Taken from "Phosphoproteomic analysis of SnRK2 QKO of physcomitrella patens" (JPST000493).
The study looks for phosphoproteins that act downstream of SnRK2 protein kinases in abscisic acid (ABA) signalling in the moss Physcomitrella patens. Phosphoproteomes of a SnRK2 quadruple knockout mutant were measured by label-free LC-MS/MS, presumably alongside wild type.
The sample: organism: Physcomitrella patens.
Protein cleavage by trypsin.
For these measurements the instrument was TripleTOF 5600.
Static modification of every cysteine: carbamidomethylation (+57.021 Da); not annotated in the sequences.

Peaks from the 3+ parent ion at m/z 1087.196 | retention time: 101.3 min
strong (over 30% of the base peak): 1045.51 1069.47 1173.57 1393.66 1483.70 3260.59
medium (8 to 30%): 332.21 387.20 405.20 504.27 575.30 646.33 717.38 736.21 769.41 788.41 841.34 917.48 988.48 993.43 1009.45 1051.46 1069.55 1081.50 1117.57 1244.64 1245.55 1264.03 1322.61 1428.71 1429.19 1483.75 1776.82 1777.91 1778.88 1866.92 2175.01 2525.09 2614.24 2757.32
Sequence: LQEDLGITAM[+15.9949]SFAPSGAAPAAAGAGAEAAAAVEEK 90%
Chemical formula: C139H223N37O51S; Theoretical neutral mass: 3258.5714 Da; Matched intensity: 47%; Cleavages seen: 14 of 34; Residues whose order the peaks leave open: L1-I7, T8-F12, P14-A18, P19-A21, G23-A24, A26-E27, E33-K35
Annotation:
* 405.20 = y3
* 504.27 = y4
* 575.30 = y5
* 646.33 = y6
* 717.38 = y7
* 788.41 = y8
* 988.48 = y10
* 1045.51 = y11
* 1173.57 = y13
* 1244.64 = y14
* 1483.75 = y17
* 1866.92 = y22
* 769.41 = b7
* 1322.61 = b12
* 1393.66 = b13
* 1776.82 = b18
* 2614.24 = b29
* 2757.32 = y31-NH3
* 1081.50 = prec-NH3^3+